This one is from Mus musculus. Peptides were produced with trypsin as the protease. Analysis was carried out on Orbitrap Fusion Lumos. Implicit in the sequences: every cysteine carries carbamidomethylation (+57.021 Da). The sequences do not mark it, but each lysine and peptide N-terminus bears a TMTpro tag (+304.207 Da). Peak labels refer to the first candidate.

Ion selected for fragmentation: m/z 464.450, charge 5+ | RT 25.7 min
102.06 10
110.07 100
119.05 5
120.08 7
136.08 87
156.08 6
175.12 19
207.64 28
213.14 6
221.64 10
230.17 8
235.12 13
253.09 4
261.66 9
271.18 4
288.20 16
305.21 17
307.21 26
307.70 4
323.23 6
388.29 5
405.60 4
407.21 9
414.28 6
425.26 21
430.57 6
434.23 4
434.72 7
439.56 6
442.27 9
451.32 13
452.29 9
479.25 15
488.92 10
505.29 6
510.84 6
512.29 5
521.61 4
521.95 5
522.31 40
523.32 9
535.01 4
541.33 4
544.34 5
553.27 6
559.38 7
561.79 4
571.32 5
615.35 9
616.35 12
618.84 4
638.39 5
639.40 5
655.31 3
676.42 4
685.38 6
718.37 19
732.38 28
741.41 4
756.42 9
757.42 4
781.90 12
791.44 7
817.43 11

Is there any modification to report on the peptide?
No reportable modification.

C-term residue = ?
That is arginine (R).

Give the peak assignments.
[(175.12, "y1 +R"), (288.20, "y2 +L"), (425.26, "y3 +H"), (213.14, "y3 2+"), (522.31, "y4 +P"), (261.66, "y4 2+"), (685.38, "y5 +Y"), (756.42, "y6 +A"), (741.41, "y12 2+"), (442.27, "b1 +H"), (221.64, "b1 2+"), (571.32, "b2 +E"), (561.79, "b6 2+"), (407.21, "b7 3+ +P"), (439.56, "b8 3+ +P"), (732.38, "b9 2+ +F"), (781.90, "b10 2+ +V"), (521.61, "b10 3+"), (817.43, "b11 2+ +A"), (271.18, "y2-NH3"), (505.29, "y4-NH3"), (553.27, "b6-NH3 2+"), (414.28, "a1"), (235.12, "internal-PH"), (512.29, "internal-PPFVA"), (102.06, "Imm-E"), (110.07, "Imm-H"), (120.08, "Imm-F"), (136.08, "Imm-Y"), (305.21, "cleaved tag"), (521.95, "b10 3+ 13C")]

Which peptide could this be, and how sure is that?
* HEEHERPPFVAYPHLR (prob. 99%)

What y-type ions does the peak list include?
y1, y2, y3, y4, y5, y6 and y12.